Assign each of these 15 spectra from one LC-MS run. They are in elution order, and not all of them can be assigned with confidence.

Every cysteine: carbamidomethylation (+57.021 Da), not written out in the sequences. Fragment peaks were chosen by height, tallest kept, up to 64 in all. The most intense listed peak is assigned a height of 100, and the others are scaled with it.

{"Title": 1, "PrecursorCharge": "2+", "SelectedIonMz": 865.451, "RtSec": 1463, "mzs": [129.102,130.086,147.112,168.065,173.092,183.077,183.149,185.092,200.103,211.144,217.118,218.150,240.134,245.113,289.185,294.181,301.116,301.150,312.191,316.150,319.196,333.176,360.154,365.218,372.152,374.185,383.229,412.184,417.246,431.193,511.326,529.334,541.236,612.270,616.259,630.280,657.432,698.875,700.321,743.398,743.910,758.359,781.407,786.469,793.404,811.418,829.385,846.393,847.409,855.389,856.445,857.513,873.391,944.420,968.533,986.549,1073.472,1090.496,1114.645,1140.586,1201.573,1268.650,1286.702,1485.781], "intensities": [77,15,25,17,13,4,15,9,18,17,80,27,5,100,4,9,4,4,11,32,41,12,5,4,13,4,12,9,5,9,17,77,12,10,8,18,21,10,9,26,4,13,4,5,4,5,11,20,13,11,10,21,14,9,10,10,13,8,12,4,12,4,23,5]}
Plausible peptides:
  TE[Methyl]AQGDKEAEKPLTAK: 0.90
Modified residues: methylation on E2
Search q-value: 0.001
Assigned peaks:
147.112  y_1
218.150  y_2
319.196  y_3
529.334  y_5
657.432  y_6
786.469  y_7
857.513  y_8
986.549  y_9
1114.645  y_10
1286.702  y_12
1485.781  y_14
743.398  y_14^2
245.113  b_2
316.150  b_3
616.259  b_6
873.391  b_8
944.420  b_9
1073.472  b_10
1201.573  b_11
129.102  y_1-H2O
130.086  y_1-NH3
511.326  y_5-H2O
968.533  y_9-H2O
698.875  y_13-H2O^2
855.389  b_8-H2O
217.118  a_2
856.445  parent-H2O^2
173.092  TA internal
183.149  PL-CO internal
200.103  AQ internal
211.144  PL internal
294.181  PLT-H2O internal
301.116  QGD internal
301.150  GDK internal
312.191  PLT internal
372.152  AQGD internal
383.229  PLTA internal

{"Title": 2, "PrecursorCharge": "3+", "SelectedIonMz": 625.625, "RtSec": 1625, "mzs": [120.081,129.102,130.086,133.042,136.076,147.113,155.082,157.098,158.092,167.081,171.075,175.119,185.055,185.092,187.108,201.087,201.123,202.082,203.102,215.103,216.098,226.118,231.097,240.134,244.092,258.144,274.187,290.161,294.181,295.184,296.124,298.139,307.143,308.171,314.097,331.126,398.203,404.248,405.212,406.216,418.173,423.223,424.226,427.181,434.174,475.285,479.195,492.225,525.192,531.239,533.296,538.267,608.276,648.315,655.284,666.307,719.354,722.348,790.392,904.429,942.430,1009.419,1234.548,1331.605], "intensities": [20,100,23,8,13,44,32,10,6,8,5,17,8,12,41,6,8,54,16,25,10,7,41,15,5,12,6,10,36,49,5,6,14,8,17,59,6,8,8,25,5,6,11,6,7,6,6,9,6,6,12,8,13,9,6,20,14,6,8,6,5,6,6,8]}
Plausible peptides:
  AE[Methyl]TEVPSENNAADEKEK: 0.85
Modified residues: methylation on E2
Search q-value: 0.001
Assigned peaks:
147.113  y_1
404.248  y_3
533.296  y_4
648.315  y_5
719.354  y_6
790.392  y_7
904.429  y_8
1234.548  y_11
1331.605  y_12
666.307  y_12^2
215.103  b_2
129.102  y_1-H2O
130.086  y_1-NH3
258.144  y_2-H2O
298.139  b_3-H2O
427.181  b_4-H2O
187.108  a_2
331.126  SEN internal

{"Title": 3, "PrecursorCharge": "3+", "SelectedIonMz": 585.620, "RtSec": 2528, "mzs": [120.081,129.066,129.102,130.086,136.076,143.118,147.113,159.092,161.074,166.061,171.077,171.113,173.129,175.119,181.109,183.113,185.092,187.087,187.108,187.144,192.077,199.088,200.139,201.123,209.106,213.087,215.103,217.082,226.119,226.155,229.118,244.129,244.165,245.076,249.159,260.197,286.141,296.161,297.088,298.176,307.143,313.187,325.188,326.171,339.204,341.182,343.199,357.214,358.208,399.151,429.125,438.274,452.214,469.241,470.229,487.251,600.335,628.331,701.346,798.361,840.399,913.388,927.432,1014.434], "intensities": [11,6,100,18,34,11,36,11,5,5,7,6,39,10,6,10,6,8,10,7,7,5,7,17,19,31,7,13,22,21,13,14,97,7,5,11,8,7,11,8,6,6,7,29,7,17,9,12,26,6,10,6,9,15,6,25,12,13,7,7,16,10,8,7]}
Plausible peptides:
  IDKVDGITDD[Dehydrated]DVENPK: 0.65
  IDKVDGITD[Dehydrated]DDVENPK: 0.15
Assigned peaks, assuming the first:
147.113  y_1
244.165  y_2
358.208  y_3
487.251  y_4
244.129  y_4^2
701.346  y_6
798.361  y_7
913.388  y_8
1014.434  y_9
229.118  b_2
357.214  b_3
628.331  b_6
129.102  y_1-H2O
130.086  y_1-NH3
226.155  y_2-H2O
341.182  y_3-NH3
469.241  y_4-H2O
470.229  y_4-NH3
339.204  b_3-H2O
438.274  b_4-H2O
201.123  a_2
600.335  a_6
286.141  DGI internal
343.199  DKV internal
429.125  TDD[Dehydrated]D internal

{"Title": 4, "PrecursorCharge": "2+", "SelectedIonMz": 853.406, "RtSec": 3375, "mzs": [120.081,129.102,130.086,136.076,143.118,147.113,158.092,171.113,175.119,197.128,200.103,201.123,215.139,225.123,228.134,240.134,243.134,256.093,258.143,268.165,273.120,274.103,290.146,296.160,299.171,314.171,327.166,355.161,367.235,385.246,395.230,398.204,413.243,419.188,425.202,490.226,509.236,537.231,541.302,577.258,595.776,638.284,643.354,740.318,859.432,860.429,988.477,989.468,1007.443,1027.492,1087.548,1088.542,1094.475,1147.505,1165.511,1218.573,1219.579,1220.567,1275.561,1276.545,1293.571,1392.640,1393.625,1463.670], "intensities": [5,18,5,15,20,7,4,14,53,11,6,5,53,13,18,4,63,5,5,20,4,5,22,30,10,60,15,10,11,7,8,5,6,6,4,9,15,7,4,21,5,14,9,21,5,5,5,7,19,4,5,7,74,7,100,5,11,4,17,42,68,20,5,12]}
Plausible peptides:
  ELAVQASN[Ammonia-loss]GIYSAEDR: 0.70
Assigned peaks:
175.119  y_1
290.146  y_2
419.188  y_3
490.226  y_4
577.258  y_5
740.318  y_6
1007.443  y_9
1094.475  y_10
1165.511  y_11
1293.571  y_12
1392.640  y_13
1463.670  y_14
243.134  b_2
314.171  b_3
413.243  b_4
541.302  b_5
158.092  y_1-NH3
273.120  y_2-NH3
1147.505  y_11-H2O
1275.561  y_12-H2O
1276.545  y_12-NH3
638.284  y_12-H2O^2
225.123  b_2-H2O
296.160  b_3-H2O
395.230  b_4-H2O
215.139  a_2
385.246  a_4
143.118  AV-CO internal
171.113  AV internal
200.103  QA internal
228.134  VQ internal
256.093  ASN[Ammonia-loss] internal
299.171  AVQ internal
355.161  SN[Ammonia-loss]GI internal
136.076  immonium Y

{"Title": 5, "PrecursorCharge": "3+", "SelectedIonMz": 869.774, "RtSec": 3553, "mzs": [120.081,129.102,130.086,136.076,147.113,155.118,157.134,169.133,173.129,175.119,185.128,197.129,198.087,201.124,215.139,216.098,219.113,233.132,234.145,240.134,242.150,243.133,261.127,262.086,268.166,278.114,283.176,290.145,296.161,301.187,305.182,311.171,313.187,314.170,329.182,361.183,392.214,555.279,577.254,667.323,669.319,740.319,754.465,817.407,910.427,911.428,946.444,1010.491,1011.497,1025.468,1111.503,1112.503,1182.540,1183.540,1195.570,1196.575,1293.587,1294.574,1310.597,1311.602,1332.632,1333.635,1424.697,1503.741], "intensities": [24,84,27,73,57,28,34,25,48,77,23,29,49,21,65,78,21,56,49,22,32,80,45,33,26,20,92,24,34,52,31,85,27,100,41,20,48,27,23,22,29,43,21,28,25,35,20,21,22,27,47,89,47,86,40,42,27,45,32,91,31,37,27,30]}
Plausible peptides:
  AGSIINM[Oxidation]TSIVGLHGQGGQVNYSASK isolated at M+2: 0.90
Modified residues: oxidation on M7
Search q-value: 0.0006
Assigned peaks:
147.113  y_1
234.145  y_2
305.182  y_3
392.214  y_4
555.279  y_5
669.319  y_6
1010.491  y_10
1195.570  y_12
1332.632  y_13
216.098  b_3
329.182  b_4
129.102  y_1-H2O
130.086  y_1-NH3
198.087  b_3-H2O
311.171  b_4-H2O
301.187  a_4
136.076  immonium Y
1011.497  y_10 13C
1196.575  y_12 13C
1333.635  y_13 13C

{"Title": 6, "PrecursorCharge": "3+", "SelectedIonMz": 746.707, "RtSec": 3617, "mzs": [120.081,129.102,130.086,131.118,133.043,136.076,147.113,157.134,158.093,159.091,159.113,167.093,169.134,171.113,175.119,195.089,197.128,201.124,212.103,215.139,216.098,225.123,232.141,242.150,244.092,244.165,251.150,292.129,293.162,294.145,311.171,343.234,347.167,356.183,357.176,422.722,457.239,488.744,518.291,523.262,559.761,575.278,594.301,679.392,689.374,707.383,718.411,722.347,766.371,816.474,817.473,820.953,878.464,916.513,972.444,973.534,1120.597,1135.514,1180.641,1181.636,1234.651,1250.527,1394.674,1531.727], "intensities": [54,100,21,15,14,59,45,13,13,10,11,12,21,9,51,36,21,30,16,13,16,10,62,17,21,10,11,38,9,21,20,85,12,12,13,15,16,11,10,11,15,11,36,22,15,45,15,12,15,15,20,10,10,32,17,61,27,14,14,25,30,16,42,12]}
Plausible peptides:
  HGGGTIALHCNFGPTSLTE[Methyl]VR: 0.85
Modified residues: methylation on E19
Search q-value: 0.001
Assigned peaks:
175.119  y_1
518.291  y_4
718.411  y_6
916.513  y_8
973.534  y_9
1120.597  y_10
1234.651  y_11
1394.674  y_12
1531.727  y_13
766.371  y_13^2
195.089  b_2
523.262  b_6
594.301  b_7
707.383  b_8
422.722  b_9^2
559.761  b_11^2
158.093  y_1-NH3
689.374  b_8-H2O
167.093  a_2
679.392  a_8
216.098  GGT internal
120.081  immonium F
133.043  immonium C(cam)

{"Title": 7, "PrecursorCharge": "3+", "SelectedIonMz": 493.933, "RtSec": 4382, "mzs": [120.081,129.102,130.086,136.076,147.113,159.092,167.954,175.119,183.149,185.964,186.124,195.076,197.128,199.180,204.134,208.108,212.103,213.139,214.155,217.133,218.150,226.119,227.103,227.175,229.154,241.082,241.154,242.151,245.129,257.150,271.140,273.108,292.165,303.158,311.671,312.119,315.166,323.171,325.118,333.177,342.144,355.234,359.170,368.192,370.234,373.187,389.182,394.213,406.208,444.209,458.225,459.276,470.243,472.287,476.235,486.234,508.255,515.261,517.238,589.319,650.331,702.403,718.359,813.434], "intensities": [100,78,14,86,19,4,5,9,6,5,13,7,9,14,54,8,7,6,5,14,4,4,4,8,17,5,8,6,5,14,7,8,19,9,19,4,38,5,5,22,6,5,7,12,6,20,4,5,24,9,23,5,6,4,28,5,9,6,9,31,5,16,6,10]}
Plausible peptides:
  YKNPFQLLE[Methyl]EGK: 0.90
Modified residues: methylation on E9
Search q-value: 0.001
Assigned peaks:
147.113  y_1
204.134  y_2
333.177  y_3
476.235  y_4
589.319  y_5
702.403  y_6
292.165  b_2
406.208  b_3
650.331  b_5
129.102  y_1-H2O
130.086  y_1-NH3
186.124  y_2-H2O
315.166  y_3-H2O
458.225  y_4-H2O
813.434  y_7-NH3
389.182  b_3-NH3
486.234  b_4-NH3
199.180  LL-CO internal
212.103  NP internal
214.155  QL-CO internal
217.133  PF-CO internal
227.175  LL internal
229.154  LE[Methyl]-CO internal
242.151  QL internal
245.129  PF internal
257.150  LE[Methyl] internal
273.108  E[Methyl]E internal
355.234  QLL internal
359.170  NPF internal
370.234  LLE[Methyl] internal
373.187  PFQ internal
120.081  immonium F
136.076  immonium Y

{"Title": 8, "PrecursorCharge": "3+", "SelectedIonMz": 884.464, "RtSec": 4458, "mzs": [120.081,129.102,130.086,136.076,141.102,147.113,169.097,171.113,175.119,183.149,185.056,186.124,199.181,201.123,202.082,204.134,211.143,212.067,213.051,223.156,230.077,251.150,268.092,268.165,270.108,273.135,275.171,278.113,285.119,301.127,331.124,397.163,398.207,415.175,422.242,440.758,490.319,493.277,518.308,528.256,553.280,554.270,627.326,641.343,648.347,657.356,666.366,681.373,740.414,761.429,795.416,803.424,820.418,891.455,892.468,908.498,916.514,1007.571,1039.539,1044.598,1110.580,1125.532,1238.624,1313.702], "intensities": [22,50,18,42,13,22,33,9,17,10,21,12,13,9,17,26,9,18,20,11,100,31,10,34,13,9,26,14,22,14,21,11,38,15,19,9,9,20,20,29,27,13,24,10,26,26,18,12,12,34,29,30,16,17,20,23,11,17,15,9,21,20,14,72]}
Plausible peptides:
  DNTPAVIHYNIVPGDKLHIMFAGK isolated at M+1: 0.99
Modified residues: none
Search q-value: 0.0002
Assigned peaks:
147.113  y_1
204.134  y_2
275.171  y_3
422.242  y_4
553.280  y_5
666.366  y_6
803.424  y_7
916.514  y_8
1044.598  y_9
1313.702  y_12
657.356  y_12^2
230.077  b_2
331.124  b_3
1125.532  b_10
1238.624  b_11
129.102  y_1-H2O
130.086  y_1-NH3
186.124  y_2-H2O
648.347  y_12-H2O^2
212.067  b_2-H2O
213.051  b_2-NH3
554.270  b_10-H2O^2
202.082  a_2
141.102  PA-CO internal
169.097  PA internal
171.113  AV internal
223.156  IH-CO internal
251.150  IH internal
268.165  PAV internal
270.108  PGD internal
273.135  HY-CO internal
278.113  YN internal
301.127  HY internal
398.207  PGDK internal
415.175  HYN internal
518.308  PAVIH internal
528.256  IHYN internal
681.373  PAVIHY internal
120.081  immonium F
136.076  immonium Y

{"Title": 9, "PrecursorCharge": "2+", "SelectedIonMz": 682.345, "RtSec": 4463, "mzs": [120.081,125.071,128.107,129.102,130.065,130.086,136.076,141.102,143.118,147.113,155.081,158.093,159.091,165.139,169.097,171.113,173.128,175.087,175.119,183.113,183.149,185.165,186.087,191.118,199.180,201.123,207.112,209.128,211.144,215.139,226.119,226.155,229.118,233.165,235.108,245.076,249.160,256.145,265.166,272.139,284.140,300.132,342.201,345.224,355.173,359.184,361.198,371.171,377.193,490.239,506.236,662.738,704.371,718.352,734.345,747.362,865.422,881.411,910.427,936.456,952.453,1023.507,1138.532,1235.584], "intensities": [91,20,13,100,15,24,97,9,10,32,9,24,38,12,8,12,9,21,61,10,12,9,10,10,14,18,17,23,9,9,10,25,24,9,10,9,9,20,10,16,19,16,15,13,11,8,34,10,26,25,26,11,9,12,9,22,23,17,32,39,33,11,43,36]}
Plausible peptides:
  KPWAFLDEW[Oxidation]R: 0.40
  KPW[Oxidation]AFLDEWR: 0.35
Assigned peaks, assuming the first:
175.119  y_1
377.193  y_2
506.236  y_3
734.345  y_5
881.411  y_6
952.453  y_7
1138.532  y_8
1235.584  y_9
226.155  b_2
158.093  y_1-NH3
359.184  y_2-H2O
209.128  b_2-NH3
120.081  immonium F
159.091  immonium W

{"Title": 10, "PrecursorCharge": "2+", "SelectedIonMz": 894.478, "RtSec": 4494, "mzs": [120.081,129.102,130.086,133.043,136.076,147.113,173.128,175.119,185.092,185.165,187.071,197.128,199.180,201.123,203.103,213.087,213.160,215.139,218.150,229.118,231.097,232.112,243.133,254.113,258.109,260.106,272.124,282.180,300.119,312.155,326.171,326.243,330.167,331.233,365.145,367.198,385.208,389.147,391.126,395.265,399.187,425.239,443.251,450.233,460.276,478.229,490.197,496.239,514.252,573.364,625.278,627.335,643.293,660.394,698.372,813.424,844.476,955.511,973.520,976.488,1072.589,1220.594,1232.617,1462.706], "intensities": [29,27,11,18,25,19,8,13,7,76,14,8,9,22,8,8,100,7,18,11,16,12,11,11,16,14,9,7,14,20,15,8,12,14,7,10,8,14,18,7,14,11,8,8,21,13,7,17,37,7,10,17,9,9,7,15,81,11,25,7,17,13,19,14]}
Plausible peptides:
  VLISE[Methyl]CVEPSSIEIAK: 0.90
Modified residues: methylation on E5
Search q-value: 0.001
Assigned peaks:
147.113  y_1
218.150  y_2
331.233  y_3
460.276  y_4
573.364  y_5
660.394  y_6
844.476  y_8
973.520  y_9
1072.589  y_10
1232.617  y_11
1462.706  y_13
213.160  b_2
326.243  b_3
129.102  y_1-H2O
130.086  y_1-NH3
201.123  y_2-NH3
443.251  y_4-NH3
955.511  y_9-H2O
395.265  b_4-H2O
185.165  a_2
185.092  PS internal
203.103  SE[Methyl]-CO internal
213.087  SE[Methyl]-H2O internal
215.139  IE-CO internal
229.118  VE internal
231.097  SE[Methyl] internal
232.112  CV-CO internal
243.133  IE internal
254.113  PSS-H2O internal
260.106  CV internal
272.124  PSS internal
312.155  SIE-H2O internal
326.171  VEP internal
330.167  SIE internal
385.208  PSSI internal
389.147  CVE internal
391.126  SE[Methyl]C internal
490.197  SE[Methyl]CV internal
514.252  PSSIE internal
627.335  PSSIEI internal
133.043  immonium C(cam)

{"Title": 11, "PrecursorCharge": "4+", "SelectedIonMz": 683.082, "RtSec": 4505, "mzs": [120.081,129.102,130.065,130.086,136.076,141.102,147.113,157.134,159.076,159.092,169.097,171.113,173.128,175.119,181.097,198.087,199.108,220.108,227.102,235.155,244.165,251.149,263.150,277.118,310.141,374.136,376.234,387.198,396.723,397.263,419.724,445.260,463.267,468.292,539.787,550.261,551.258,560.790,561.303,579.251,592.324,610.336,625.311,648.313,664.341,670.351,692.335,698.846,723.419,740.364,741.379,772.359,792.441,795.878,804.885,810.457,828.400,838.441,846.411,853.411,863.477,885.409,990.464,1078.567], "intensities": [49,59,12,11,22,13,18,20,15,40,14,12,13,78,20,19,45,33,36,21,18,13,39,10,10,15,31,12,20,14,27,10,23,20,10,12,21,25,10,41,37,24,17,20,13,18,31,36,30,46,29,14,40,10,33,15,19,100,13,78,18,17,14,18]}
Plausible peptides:
  FKGEWPTLPEM[Oxidation]FEITAERYPDR isolated at M+1: 0.90
Modified residues: oxidation on M11
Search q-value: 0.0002
Assigned peaks:
175.119  y_1
387.198  y_3
550.261  y_4
560.790  y_9^2
625.311  y_10^2
698.846  y_11^2
772.359  y_12^2
885.409  y_14^2
648.313  b_5
846.411  b_7
990.464  y_8-NH3
740.364  y_12-CH4SO^2
853.411  y_14-CH4SO^2
828.400  b_7-H2O
374.136  PEM[Oxidation] internal
120.081  immonium F
136.076  immonium Y
159.092  immonium W

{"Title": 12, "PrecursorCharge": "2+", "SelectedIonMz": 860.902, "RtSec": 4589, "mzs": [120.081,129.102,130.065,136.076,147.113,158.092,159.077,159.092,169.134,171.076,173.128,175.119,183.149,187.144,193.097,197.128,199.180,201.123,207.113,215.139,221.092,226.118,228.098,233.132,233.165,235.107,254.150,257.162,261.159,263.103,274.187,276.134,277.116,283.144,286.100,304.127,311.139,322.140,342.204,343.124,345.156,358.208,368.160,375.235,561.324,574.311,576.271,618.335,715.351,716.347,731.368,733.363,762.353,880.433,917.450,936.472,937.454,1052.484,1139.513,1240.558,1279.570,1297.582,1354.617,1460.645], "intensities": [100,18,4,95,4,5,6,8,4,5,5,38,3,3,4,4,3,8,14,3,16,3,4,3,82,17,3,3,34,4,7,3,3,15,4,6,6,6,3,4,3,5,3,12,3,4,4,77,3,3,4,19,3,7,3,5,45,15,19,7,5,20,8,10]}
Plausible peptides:
  LFYGTSDGFN[Deamidated]GWTVR: 0.99
Modified residues: deamidation on N10
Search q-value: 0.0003
Assigned peaks:
175.119  y_1
274.187  y_2
375.235  y_3
618.335  y_5
733.363  y_6
880.433  y_7
937.454  y_8
1052.484  y_9
1139.513  y_10
1240.558  y_11
1297.582  y_12
1460.645  y_13
261.159  b_2
158.092  y_1-NH3
257.162  y_2-NH3
358.208  y_3-NH3
715.351  y_6-H2O
1279.570  y_12-H2O
233.165  a_2
159.077  GT internal
173.128  TV-CO internal
193.097  YG-CO internal
201.123  TV internal
221.092  YG internal
235.107  FN[Deamidated]-CO internal
263.103  FN[Deamidated] internal
283.144  FY-CO internal
304.127  YGT-H2O internal
311.139  FY internal
322.140  YGT internal
345.156  GWT internal
368.160  FYG internal
120.081  immonium F
136.076  immonium Y
159.092  immonium W

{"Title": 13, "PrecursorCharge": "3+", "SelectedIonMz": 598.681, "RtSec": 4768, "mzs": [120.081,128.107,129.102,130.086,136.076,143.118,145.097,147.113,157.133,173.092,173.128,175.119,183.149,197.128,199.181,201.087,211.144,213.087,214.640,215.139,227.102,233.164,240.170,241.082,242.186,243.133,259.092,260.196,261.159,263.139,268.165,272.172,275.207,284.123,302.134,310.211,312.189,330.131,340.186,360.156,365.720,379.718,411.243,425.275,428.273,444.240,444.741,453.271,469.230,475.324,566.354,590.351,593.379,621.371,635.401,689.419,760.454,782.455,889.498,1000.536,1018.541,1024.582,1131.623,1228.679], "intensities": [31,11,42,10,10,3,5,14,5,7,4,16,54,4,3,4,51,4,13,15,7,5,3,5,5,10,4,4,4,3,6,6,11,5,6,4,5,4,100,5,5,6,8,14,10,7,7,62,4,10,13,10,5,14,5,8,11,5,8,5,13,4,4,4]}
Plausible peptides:
  [Delta:H(2)C(2)]-LAEIIPIEEAVDSLKK: 0.90
Modified residues: an acetaldehyde adduct on the N-terminus
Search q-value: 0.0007
Assigned peaks:
147.113  y_1
275.207  y_2
475.324  y_4
590.351  y_5
689.419  y_6
760.454  y_7
889.498  y_8
1018.541  y_9
1131.623  y_10
1228.679  y_11
211.144  b_2
340.186  b_3
453.271  b_4
566.354  b_5
129.102  y_1-H2O
130.086  y_1-NH3
1000.536  y_9-H2O
183.149  a_2
312.189  a_3
425.275  a_4
173.092  AE-CO internal
201.087  AE internal
215.139  EI-CO internal
241.082  EE-H2O internal
242.186  LK internal
243.133  EI internal
259.092  EE internal
284.123  VDS-H2O internal
302.134  VDS internal
330.131  EEA internal
469.230  PIEE internal

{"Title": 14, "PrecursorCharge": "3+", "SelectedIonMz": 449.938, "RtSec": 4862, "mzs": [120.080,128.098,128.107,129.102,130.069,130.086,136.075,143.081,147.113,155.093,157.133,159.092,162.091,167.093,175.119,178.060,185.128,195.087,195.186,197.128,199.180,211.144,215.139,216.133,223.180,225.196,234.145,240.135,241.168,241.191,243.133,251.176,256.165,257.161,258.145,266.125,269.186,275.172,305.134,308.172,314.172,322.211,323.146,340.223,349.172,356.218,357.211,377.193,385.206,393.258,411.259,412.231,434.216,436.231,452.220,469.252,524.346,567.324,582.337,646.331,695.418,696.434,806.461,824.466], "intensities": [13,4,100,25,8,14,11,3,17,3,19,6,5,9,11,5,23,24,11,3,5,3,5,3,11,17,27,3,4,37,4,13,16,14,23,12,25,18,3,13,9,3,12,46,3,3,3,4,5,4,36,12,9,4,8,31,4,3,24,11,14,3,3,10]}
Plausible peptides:
  [Acetyl]-LLAALELLGHQK: 0.90
Modified residues: acetylation on the N-terminus
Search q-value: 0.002
Assigned peaks:
147.113  y_1
275.172  y_2
412.231  y_3
469.252  y_4
582.337  y_5
695.418  y_6
824.466  y_7
269.186  b_2
340.223  b_3
411.259  b_4
524.346  b_5
129.102  y_1-H2O
130.086  y_1-NH3
257.161  y_2-H2O
258.145  y_2-NH3
452.220  y_4-NH3
806.461  y_7-H2O
251.176  b_2-H2O
322.211  b_3-H2O
128.107  a_1
241.191  a_2
143.081  AA internal
157.133  LA-CO internal
167.093  GH-CO internal
185.128  LA internal
195.087  GH internal
215.139  LE-CO internal
243.133  LE internal
256.165  LAA internal
266.125  HQ internal
308.172  LGH internal
314.172  ALE internal
323.146  GHQ internal
356.218  LEL internal
385.206  AALE internal
436.231  LGHQ internal

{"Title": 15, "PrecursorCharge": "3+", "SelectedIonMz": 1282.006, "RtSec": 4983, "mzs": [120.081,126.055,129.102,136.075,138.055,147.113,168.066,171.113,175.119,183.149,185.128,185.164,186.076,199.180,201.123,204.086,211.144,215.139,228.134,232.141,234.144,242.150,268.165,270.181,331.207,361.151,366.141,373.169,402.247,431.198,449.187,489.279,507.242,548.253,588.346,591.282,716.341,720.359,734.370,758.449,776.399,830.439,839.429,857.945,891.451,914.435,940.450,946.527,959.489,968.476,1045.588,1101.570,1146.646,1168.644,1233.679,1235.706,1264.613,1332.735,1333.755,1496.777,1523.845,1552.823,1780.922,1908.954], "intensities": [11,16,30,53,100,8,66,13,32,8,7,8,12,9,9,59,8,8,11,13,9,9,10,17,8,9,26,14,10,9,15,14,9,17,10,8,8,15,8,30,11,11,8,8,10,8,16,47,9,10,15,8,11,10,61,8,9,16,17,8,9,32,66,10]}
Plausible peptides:
  VAVLGDSNTVQVGDLTYAIGAPM[Oxidation]GYVSTVTSGIVSAVGR isolated at M+3: 0.80
  VAVLGDSNTVQ[Deamidated]VGDLTYAIGAPM[Oxidation]GYVSTVTSGIVSAVGR isolated at M+2: 0.05
Assigned peaks, assuming the first:
175.119  y_1
232.141  y_2
331.207  y_3
402.247  y_4
489.279  y_5
588.346  y_6
758.449  y_8
946.527  y_10
1045.588  y_11
1146.646  y_12
1233.679  y_13
1332.735  y_14
1552.823  y_16
171.113  b_2
270.181  b_3
839.429  b_9-H2O
228.134  AVG internal
242.150  AIG internal
373.169  LGDS internal
136.075  immonium Y

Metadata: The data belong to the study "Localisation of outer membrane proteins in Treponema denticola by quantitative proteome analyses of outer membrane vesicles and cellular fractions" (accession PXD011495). Species of origin: Treponema denticola ATCC 35405. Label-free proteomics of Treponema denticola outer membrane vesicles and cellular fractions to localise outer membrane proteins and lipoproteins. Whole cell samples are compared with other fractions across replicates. Experimental condition: strain: ATCC 35405. Proteins were digested with trypsin. Instrument = Q Exactive.